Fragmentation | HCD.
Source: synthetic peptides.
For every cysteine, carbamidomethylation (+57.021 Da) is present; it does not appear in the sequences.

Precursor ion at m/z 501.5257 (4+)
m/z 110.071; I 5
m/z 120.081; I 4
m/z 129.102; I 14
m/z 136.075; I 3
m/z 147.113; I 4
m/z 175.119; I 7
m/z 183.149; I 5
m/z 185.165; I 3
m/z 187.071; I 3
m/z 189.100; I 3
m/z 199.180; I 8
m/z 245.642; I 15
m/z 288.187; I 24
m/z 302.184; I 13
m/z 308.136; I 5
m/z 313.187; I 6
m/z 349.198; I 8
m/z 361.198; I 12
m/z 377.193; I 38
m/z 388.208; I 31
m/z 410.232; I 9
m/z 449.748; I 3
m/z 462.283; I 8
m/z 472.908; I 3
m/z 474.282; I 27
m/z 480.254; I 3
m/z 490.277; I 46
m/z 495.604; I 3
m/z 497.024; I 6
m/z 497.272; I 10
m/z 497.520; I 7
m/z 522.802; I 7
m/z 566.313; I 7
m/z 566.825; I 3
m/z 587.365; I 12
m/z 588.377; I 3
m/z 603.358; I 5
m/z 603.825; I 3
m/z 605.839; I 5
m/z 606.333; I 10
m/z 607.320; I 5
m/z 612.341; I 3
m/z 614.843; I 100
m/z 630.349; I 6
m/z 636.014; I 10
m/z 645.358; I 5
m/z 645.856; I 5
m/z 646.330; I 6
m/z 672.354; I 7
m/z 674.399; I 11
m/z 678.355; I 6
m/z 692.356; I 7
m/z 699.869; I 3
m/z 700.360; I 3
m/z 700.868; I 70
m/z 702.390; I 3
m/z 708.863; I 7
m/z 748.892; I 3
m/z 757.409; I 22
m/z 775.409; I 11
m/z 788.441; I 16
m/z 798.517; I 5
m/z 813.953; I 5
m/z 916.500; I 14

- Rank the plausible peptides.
  PAAHLIGDPSKQNSLLWR
Match confidence: very high

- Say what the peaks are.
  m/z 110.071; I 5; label H immonium
m/z 120.081; I 4; label ?
m/z 129.102; I 14; label ?
m/z 136.075; I 3; label ?
m/z 147.113; I 4; label ?
m/z 175.119; I 7; label y1
m/z 183.149; I 5; label ?
m/z 185.165; I 3; label ?
m/z 187.071; I 3; label ?
m/z 189.100; I 3; label b4(2+)
m/z 199.180; I 8; label ?
m/z 245.642; I 15; label b5(2+)
m/z 288.187; I 24; label ?
m/z 302.184; I 13; label b6(2+)
m/z 308.136; I 5; label ?
m/z 313.187; I 6; label PSK internal
m/z 349.198; I 8; label a4
m/z 361.198; I 12; label y2
m/z 377.193; I 38; label b4
m/z 388.208; I 31; label b8(2+)
m/z 410.232; I 9; label y10(3+)
m/z 449.748; I 3; label y7-H2O(2+)
m/z 462.283; I 8; label a5
m/z 472.908; I 3; label b14(3+)
m/z 474.282; I 27; label y3
m/z 480.254; I 3; label b10(2+)
m/z 490.277; I 46; label b5
m/z 495.604; I 3; label ?
m/z 497.024; I 6; label precursor-H2O(4+)
m/z 497.272; I 10; label precursor-NH3(4+)
m/z 497.520; I 7; label precursor-NH3(4+) iso1
m/z 522.802; I 7; label y8(2+)
m/z 566.313; I 7; label y9(2+)
m/z 566.825; I 3; label ?
m/z 587.365; I 12; label y4
m/z 588.377; I 3; label ?
m/z 603.358; I 5; label b6
m/z 603.825; I 3; label ?
m/z 605.839; I 5; label y10-H2O(2+)
m/z 606.333; I 10; label y10-NH3(2+)
m/z 607.320; I 5; label ?
m/z 612.341; I 3; label y16(3+)
m/z 614.843; I 100; label y10(2+)
m/z 630.349; I 6; label ?
m/z 636.014; I 10; label y17(3+)
m/z 645.358; I 5; label ?
m/z 645.856; I 5; label ?
m/z 646.330; I 6; label ?
m/z 672.354; I 7; label y11(2+)
m/z 674.399; I 11; label y5
m/z 678.355; I 6; label ?
m/z 692.356; I 7; label y12-NH3(2+)
m/z 699.869; I 3; label ?
m/z 700.360; I 3; label ?
m/z 700.868; I 70; label y12(2+)
m/z 702.390; I 3; label ?
m/z 708.863; I 7; label b14(2+)
m/z 748.892; I 3; label y13-NH3(2+)
m/z 757.409; I 22; label y13(2+)
m/z 775.409; I 11; label b8
m/z 788.441; I 16; label y6
m/z 798.517; I 5; label ?
m/z 813.953; I 5; label y14(2+)
m/z 916.500; I 14; label y7

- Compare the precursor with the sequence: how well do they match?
  The m/z should be 501.5260 in theory, so the error is -0.6 ppm.